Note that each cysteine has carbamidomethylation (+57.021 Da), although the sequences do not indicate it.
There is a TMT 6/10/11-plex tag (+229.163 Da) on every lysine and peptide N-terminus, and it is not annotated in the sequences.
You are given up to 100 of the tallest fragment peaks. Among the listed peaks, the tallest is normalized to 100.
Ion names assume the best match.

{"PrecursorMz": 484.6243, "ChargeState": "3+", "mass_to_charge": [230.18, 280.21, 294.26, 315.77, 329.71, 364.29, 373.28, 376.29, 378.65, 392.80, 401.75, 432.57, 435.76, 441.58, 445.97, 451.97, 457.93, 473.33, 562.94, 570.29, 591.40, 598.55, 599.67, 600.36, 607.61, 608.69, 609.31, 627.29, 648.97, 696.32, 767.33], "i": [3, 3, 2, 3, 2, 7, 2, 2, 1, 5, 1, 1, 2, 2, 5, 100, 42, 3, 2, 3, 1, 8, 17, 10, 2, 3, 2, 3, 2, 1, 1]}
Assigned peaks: 473.33 = y2, 570.29 = y3, 627.29 = y4, 329.71 = b2²⁺, 364.29 = b3-H3PO4²⁺, 392.80 = b4-H3PO4²⁺, 451.97 = parent-H3PO4³⁺
Sequence: KAS[Phospho]GPPK
Estimated confidence: 0.99
Alternative assignments: none found
Mods: phosphorylation on S3; Elemental formula: C54[13C]12H114N12[15N]3O18P; Calculated mass: 1450.8518 Da; Share of listed intensity explained: 51%; Observed mass: 1450.851 Da; Order not fixed by the main ion series: K1-A2, P6-K7

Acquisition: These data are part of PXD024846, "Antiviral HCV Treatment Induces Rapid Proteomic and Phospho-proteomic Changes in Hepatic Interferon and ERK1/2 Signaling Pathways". The sample was obtained from Homo sapiens. Sample details: material: liver biopsy; clinical group: chronic hepatitis C virus infection; treatment: before and after direct-acting antiviral therapy mixed in TMT plex. The experiment used Orbitrap Fusion as its mass spectrometer. Low-resolution MS/MS; allow 0.5 m/z on fragment masses.